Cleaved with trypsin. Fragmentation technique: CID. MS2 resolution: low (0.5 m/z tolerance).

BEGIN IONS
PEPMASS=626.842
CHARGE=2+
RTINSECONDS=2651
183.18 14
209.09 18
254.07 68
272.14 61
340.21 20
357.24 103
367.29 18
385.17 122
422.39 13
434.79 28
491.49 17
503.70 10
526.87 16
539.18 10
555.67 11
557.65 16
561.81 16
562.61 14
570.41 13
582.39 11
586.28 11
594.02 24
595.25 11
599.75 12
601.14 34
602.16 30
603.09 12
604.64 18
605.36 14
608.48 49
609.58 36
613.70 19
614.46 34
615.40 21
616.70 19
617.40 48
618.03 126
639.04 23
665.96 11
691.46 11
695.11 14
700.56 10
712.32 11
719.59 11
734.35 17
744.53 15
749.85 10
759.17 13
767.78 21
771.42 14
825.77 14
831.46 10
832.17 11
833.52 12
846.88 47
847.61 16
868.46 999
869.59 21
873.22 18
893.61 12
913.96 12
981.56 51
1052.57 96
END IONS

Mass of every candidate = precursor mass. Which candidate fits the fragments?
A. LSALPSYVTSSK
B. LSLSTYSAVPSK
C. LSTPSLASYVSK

Choose A, LSALPSYVTSSK.

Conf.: confident
Fragment ions: 868.46 y8, 434.79 y8(2+), 981.56 y9, 1052.57 y10, 272.14 b3, 385.17 b4, 254.07 b3-18, 357.24 a4, 618.03 parent-18(2+), 869.59 y8 iso1